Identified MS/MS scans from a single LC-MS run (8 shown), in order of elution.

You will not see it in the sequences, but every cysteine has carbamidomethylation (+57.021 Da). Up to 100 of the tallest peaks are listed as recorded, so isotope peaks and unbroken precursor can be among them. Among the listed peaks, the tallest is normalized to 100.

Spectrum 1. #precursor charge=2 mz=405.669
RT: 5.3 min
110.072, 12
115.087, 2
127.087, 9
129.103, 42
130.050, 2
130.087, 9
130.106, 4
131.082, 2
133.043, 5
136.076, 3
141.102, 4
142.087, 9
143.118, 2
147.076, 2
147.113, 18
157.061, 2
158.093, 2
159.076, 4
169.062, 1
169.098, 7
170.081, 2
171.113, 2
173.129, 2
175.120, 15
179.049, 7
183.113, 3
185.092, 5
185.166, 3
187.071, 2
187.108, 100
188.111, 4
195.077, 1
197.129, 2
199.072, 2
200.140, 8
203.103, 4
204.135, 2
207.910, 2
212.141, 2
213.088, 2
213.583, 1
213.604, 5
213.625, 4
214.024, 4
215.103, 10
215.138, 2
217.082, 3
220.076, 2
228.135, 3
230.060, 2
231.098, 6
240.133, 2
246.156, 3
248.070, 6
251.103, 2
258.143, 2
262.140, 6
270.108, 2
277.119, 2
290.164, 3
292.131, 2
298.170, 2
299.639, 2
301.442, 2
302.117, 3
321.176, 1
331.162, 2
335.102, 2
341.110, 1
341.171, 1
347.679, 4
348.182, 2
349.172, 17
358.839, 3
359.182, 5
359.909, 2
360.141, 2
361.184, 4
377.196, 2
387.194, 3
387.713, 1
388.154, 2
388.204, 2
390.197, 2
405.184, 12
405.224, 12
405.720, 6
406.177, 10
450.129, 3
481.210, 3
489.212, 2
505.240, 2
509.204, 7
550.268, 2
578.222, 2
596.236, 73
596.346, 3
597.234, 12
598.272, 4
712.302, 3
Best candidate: DVSCSDK (prob. 98%)
Elemental formula: C30H51N9O15S
Intensity explained: 54%
Identified fragments: y1-H2O+ = 129.103, y1-NH3+ = 130.087, y1-H2O+ isotope = 130.106, imm. C(cam) = 133.043, y1+ = 147.113, a2+ = 187.108, a2+ isotope = 188.111, b2+ = 215.103, SC-CO internal = 220.076, SC-H2O internal = 230.060, SC internal = 248.070, y2+ = 262.140, y3-H2O+ = 331.162, SCS internal = 335.102, y3+ = 349.172, SCSD internal = 450.129, y4+ = 509.204, y5-H2O+ = 578.222, y5+ = 596.236, y5+ isotope = 597.234

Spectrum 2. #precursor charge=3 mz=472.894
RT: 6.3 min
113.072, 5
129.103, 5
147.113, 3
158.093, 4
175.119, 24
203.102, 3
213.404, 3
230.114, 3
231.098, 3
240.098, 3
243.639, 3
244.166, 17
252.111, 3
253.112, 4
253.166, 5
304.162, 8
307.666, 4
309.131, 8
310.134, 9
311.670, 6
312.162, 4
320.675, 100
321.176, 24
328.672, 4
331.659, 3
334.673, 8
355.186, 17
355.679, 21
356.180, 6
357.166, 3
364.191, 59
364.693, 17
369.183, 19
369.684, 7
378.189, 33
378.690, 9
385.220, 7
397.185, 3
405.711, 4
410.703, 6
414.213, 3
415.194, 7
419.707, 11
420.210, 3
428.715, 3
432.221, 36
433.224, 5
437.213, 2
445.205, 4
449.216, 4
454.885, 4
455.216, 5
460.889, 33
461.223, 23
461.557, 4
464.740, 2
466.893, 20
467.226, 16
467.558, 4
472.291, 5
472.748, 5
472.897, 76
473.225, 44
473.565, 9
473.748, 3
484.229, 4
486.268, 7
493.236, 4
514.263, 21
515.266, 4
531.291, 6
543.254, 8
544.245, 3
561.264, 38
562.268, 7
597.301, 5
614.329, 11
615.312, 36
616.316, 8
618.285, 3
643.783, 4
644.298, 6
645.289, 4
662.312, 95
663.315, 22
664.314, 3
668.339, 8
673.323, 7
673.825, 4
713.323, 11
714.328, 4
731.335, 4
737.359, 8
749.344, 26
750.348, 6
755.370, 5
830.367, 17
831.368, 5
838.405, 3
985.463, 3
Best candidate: QERWQQEQER (prob. 95%)
Elemental formula: C58H89N21O21
Intensity explained: 27%
Identified fragments: y1-NH3+ = 158.093, y1+ = 175.119, a2+ = 230.114, b2-H2O+ = 240.098, y2+ = 304.162, b5-H2O++ = 355.679, b5-H2O++ isotope = 356.180, b3-NH3+ = 397.185, b3+ = 414.213, y3-NH3+ = 415.194, b6-H2O++ = 419.707, b6-H2O++ isotope = 420.210, b6++ = 428.715, y3+ = 432.221, y3+ isotope = 433.224, parent-H2O+++ = 466.893, parent-H2O+++ isotope = 467.226, parent-H2O+++ 2nd isotope = 467.558, parent+++ = 472.897, b7-H2O++ = 484.229, b7++ = 493.236, y4-H2O+ = 543.254, y4-NH3+ = 544.245, y4+ = 561.264, y4+ isotope = 562.268, b6-H2O+ = 838.405, b7+ = 985.463

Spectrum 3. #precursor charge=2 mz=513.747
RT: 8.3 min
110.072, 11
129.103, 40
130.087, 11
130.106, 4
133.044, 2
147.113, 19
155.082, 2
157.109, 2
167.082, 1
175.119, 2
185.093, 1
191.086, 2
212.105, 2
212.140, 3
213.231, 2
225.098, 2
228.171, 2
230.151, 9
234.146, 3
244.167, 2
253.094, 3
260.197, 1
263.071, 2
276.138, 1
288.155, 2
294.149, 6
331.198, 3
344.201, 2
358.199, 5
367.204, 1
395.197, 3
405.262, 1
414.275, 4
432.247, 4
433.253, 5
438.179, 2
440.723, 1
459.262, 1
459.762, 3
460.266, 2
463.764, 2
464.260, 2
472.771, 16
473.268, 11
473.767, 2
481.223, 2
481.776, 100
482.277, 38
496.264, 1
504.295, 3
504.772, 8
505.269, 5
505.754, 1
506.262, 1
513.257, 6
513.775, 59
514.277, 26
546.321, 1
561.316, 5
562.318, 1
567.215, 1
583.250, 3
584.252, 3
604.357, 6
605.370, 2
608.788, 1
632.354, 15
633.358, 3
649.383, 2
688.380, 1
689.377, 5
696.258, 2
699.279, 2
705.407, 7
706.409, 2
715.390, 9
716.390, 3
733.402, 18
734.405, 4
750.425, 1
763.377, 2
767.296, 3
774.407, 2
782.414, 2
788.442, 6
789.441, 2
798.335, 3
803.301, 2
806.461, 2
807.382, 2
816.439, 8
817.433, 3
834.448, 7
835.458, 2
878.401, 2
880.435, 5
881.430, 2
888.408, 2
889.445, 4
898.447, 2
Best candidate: HDNAEEALK (prob. 90%)
Elemental formula: C42H67N13O17
Intensity explained: 16%
Identified fragments: imm. H = 110.072, y1-H2O+ = 129.103, y1-NH3+ = 130.087, y1-H2O+ isotope = 130.106, y1+ = 147.113, a2+ = 225.098, b2+ = 253.094, y2+ = 260.197, b4+ = 438.179, b5+ = 567.215, b6+ = 696.258, b7+ = 767.296, y7+ = 774.407

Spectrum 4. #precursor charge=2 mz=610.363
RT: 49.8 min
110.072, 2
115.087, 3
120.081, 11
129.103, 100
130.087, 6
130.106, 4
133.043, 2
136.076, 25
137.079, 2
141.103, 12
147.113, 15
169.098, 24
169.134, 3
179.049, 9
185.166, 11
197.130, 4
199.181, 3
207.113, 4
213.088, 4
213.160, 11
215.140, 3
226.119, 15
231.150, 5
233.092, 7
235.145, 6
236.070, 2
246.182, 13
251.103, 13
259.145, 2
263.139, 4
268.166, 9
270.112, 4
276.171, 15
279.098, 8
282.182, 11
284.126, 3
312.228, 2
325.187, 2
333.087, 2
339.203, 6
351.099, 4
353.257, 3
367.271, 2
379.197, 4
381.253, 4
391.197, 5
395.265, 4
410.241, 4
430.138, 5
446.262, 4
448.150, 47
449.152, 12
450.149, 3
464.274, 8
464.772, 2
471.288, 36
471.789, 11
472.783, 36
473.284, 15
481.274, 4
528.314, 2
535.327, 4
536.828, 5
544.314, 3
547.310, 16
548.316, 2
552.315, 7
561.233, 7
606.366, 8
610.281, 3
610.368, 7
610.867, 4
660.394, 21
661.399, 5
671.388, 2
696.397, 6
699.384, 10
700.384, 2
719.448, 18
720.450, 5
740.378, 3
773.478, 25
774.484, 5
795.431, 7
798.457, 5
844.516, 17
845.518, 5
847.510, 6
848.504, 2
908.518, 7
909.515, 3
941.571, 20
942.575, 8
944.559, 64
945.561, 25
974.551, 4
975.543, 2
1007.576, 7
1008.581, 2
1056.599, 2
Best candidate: FKPQLAAAFVK (prob. 99%)
Elemental formula: C60H94N14O13
Intensity explained: 43%
Identified fragments: imm. F = 120.081, y1-H2O+ = 129.103, y1-NH3+ = 130.087, y1-H2O+ isotope = 130.106, y1+ = 147.113, y2+ = 246.182, b2-NH3+ = 259.145, y5++ = 268.166, b2+ = 276.171, PQL internal = 339.203, PQLA internal = 410.241, y9-NH3++ = 464.274, y9-NH3++ isotope = 464.772, y9++ = 472.783, y9++ isotope = 473.284, b10-H2O++ = 528.314, y5+ = 535.327, y10++ = 536.828, PQLAAA internal = 552.315, y6+ = 606.366, parent++ = 610.368, parent++ isotope = 610.867, y7+ = 719.448, y7+ isotope = 720.450, y8+ = 847.510, y9+ = 944.559, y9+ isotope = 945.561, b9+ = 974.551, b10-NH3+ = 1056.599

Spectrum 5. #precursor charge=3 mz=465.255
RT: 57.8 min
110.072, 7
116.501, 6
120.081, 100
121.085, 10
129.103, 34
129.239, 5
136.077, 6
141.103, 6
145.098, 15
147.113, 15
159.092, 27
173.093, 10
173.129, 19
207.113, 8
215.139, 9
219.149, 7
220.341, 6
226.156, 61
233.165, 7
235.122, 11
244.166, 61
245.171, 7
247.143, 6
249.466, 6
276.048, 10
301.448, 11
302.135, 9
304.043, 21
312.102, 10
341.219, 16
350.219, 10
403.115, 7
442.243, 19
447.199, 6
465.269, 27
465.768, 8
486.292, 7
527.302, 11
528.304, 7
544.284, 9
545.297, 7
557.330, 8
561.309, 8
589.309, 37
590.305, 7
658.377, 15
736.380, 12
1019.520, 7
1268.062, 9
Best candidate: GRVEFFTAEIPK (prob. 99%)
Elemental formula: C65H100N16O18
Intensity explained: 53%
Identified fragments: imm. F = 120.081, imm. F isotope = 121.085, y1-H2O+ = 129.103, y1+ = 147.113, y2-H2O+ = 226.156, y2+ = 244.166, y2+ isotope = 245.171, TAE internal = 302.135, b4+ = 442.243, y4+ = 486.292, y5+ = 557.330, b5+ = 589.309, y6+ = 658.377, b6+ = 736.380

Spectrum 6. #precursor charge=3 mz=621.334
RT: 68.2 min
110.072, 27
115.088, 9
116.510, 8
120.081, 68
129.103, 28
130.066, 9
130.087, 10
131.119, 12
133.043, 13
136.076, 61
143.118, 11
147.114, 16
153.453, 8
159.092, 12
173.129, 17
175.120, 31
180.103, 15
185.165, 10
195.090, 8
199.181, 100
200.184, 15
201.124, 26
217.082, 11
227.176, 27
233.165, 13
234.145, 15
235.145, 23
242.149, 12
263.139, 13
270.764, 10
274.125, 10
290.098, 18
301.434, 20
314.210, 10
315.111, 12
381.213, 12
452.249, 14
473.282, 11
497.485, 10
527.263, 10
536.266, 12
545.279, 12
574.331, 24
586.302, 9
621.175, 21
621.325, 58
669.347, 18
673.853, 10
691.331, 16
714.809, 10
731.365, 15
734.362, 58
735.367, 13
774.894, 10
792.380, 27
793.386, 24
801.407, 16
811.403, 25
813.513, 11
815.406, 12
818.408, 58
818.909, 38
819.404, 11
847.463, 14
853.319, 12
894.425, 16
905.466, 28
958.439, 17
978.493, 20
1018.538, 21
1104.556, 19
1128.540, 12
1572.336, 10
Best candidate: LISSDLSQLLTCNNKR (prob. 99%)
Elemental formula: C77H136N24O27S
Intensity explained: 33%
Identified fragments: imm. C(cam) = 133.043, y1+ = 175.120, a2+ = 199.181, a2+ isotope = 200.184, b2+ = 227.176, SSD internal = 290.098, b3+ = 314.210, y11++ = 673.853, y5+ = 691.331, y12++ = 731.365, y13++ = 774.894, y6+ = 792.380, y6+ isotope = 793.386, y14++ = 818.408, y14++ isotope = 818.909, y14++ 2nd isotope = 819.404, y7+ = 905.466, y8+ = 1018.538
Likely also present: LGLM[+15.9949]EMVAFSK [z=2] - y1+ = 147.114, y2+ = 234.145, y3+ = 381.213, y4+ = 452.249, y7+ = 811.403, y8+ = 958.439, y10+ = 1128.540

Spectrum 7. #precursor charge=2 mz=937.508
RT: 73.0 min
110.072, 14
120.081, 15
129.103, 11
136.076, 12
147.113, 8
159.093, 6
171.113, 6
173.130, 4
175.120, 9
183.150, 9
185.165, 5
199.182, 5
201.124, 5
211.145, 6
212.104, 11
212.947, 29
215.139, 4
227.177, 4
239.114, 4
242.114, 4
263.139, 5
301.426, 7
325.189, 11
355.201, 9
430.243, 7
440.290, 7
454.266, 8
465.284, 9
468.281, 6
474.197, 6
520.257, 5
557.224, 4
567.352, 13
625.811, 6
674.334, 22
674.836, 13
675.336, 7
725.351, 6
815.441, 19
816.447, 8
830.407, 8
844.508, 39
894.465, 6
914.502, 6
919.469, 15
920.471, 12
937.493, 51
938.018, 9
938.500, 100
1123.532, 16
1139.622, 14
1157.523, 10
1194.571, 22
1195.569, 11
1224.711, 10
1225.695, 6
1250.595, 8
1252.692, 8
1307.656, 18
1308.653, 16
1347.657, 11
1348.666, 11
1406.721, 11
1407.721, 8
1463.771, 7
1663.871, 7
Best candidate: LPSGLVIASLENYSPASR (prob. 90%)
Elemental formula: C83H136N22O27
Intensity explained: 25%
Identified fragments: imm. Y = 136.076, y1+ = 175.120, a2+ = 183.150, b2+ = 211.145, PSG internal = 242.114, b4+ = 355.201, y4+ = 430.243, a5+ = 440.290, PSGLV internal = 454.266, b5+ = 468.281, b6+ = 567.352, y10+ = 1123.532, y11+ = 1194.571, y11+ isotope = 1195.569, y12+ = 1307.656, y12+ isotope = 1308.653, y13+ = 1406.721, y13+ isotope = 1407.721, y16+ = 1663.871

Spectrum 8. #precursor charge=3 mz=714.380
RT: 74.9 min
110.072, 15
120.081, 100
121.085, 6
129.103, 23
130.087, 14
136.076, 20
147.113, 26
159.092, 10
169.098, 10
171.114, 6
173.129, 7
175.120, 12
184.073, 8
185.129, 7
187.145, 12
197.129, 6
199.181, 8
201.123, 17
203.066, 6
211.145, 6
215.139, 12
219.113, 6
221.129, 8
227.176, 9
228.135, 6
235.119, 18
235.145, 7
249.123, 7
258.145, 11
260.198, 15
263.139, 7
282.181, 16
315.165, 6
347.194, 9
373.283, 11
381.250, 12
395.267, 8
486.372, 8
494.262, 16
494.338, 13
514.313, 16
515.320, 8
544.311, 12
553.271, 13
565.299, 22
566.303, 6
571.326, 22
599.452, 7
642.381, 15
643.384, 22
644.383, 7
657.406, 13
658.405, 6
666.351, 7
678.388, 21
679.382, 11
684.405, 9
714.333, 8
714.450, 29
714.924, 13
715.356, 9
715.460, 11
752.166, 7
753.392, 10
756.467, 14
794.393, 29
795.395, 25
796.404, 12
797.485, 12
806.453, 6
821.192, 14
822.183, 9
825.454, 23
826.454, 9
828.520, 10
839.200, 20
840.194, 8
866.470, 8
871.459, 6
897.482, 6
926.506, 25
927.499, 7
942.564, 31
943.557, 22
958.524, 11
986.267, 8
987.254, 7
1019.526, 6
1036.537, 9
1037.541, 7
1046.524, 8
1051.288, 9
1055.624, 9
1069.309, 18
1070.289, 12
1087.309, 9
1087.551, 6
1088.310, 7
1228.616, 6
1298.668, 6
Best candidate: IPALVYVSDEQTFLAFAEK (prob. 99%)
Elemental formula: C101H153N21O30
Intensity explained: 39%
Identified fragments: imm. F = 120.081, imm. F isotope = 121.085, y1-H2O+ = 129.103, y1-NH3+ = 130.087, imm. Y = 136.076, y1+ = 147.113, b2+ = 211.145, y2-H2O+ = 258.145, b3+ = 282.181, y3+ = 347.194, PALV internal = 381.250, b4+ = 395.267, y4+ = 494.262, b5+ = 494.338, PALVY internal = 544.311, y5+ = 565.299, y5+ isotope = 566.303, PALVYV internal = 643.384, PALVYV internal isotope = 644.383, b6+ = 657.406, b6+ isotope = 658.405, y6+ = 678.388, b7+ = 756.467, y7+ = 825.454, y7+ isotope = 826.454, y8+ = 926.506, b9+ = 958.524, y9-H2O+ = 1036.537, y9-H2O+ isotope = 1037.541, b12-H2O+ = 1298.668

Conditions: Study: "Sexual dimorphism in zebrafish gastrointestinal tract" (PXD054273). The specimen is from Danio rerio. Recorded for this sample: material: gastrointestinal tract. The enzyme used for digestion was trypsin. How were the spectra acquired? On Q Exactive HF, using HCD.